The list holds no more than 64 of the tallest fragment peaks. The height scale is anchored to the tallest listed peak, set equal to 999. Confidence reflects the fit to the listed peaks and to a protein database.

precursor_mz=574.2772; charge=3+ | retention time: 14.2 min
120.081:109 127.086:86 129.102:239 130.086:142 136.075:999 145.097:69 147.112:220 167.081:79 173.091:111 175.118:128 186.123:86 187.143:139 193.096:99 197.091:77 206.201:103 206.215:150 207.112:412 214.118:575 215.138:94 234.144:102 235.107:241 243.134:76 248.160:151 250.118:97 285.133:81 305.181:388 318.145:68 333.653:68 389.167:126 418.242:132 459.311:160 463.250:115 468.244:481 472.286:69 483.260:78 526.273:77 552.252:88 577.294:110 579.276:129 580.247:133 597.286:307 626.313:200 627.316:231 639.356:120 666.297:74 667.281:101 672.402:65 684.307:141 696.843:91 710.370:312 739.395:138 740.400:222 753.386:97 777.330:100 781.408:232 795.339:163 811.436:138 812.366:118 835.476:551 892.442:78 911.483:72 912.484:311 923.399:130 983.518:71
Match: (+26)-QGTFHSQQALEYGTK - 80%
Neutral mass: 1719.810 Da
What each peak is:
m/z 120.08: imm F
m/z 127.09: a1
m/z 129.10: y1-H2O
m/z 130.09: y1-NH3
m/z 136.08: imm Y
m/z 147.11: y1
m/z 215.14: int(LE-CO)
m/z 243.13: int(LE)
m/z 248.16: y2
m/z 285.13: int(FH)
m/z 305.18: y3
m/z 333.65: b6-H2O++
m/z 468.24: y4
m/z 580.25: b5-NH3
m/z 666.30: b6-H2O
m/z 667.28: b6-NH3
m/z 684.31: b6
m/z 710.37: y6
m/z 781.41: y7
m/z 795.34: b7-NH3
m/z 812.37: b7
m/z 892.44: y8-NH3
m/z 923.40: b8-NH3

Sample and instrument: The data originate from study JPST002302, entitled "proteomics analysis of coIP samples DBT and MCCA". This sample is of Mus musculus origin. Experimental condition: genotype: wild type; treatment: anti-MCCA antibody pull-down. Protein digestion was performed with trypsin. Mass spectrometer: Q Exactive. Fragmentation method: HCD.